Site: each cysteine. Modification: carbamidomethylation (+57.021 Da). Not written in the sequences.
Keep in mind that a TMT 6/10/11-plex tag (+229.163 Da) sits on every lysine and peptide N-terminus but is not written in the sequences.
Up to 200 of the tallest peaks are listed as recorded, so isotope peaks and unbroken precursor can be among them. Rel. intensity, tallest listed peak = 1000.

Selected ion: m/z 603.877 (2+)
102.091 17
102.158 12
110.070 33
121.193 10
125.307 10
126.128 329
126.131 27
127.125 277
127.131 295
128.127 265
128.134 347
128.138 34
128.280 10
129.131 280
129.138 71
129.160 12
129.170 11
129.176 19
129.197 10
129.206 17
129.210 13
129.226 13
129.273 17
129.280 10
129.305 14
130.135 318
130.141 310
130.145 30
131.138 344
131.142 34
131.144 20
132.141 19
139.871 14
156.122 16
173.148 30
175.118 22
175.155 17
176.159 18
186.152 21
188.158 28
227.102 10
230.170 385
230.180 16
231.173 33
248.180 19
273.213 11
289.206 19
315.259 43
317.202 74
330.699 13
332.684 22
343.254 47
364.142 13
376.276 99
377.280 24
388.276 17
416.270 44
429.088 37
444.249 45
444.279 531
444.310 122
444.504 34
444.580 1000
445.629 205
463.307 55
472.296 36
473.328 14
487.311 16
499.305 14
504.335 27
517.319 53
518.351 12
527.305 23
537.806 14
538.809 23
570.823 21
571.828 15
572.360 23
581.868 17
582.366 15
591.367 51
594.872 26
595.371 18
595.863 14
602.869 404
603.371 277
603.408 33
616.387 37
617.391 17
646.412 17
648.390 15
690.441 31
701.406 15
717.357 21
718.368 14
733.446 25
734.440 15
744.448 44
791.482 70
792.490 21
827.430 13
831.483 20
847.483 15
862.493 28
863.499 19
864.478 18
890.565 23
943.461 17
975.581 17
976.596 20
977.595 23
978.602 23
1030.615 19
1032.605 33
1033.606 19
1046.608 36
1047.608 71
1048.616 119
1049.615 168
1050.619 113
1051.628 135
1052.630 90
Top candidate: SVTVQSK - 90%
Formula: C47[13C]8H97N11[15N]2O16 | Theoretical neutral mass: 1205.7385 Da | Share of listed intensity explained: 47% | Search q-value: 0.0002 | Measured neutral mass: 1205.739 Da | Order not shown by the fragments: none
Ions assigned: 376.28: y1 +K, 463.31: y2 +S, 591.37: y3 +Q, 690.44: y4 +V, 791.48: y5 +T, 317.20: b1 +S, 416.27: b2 +V, 517.32: b3 +T, 616.39: b4 +V, 744.45: b5 +Q, 831.48: b6 +S, 499.31: b3-H2O, 289.21: a1, 388.28: a2, 594.87: parent-H2O 2+, 230.17: cleaved tag, 126.13: reporter, 126.13: reporter, 127.13: reporter, 127.13: reporter, 128.13: reporter, 128.13: reporter, 128.14: reporter, 129.13: reporter, 129.14: reporter, 130.14: reporter, 130.14: reporter, 130.15: reporter, 131.14: reporter, 131.14: reporter, 131.14: reporter, 132.14: reporter isotope, 231.17: cleaved tag isotope, 377.28: y1 isotope, 595.37: parent-H2O 2+ isotope, 617.39: b4 isotope, 792.49: y5 isotope

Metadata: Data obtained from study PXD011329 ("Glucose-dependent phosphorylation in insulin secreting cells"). The biological source of the sample is Rattus norvegicus. Sample conditions: strain: INS-1E; material: cell lysate; medium: Krebs-Ringer bicarbonate HEPES buffer; multiplexed conditions: high glucose 16.7 mM and low glucose 2.5 mM at 5, 30 and 60 min. The protease here was trypsin. Instrument: LTQ Orbitrap Elite.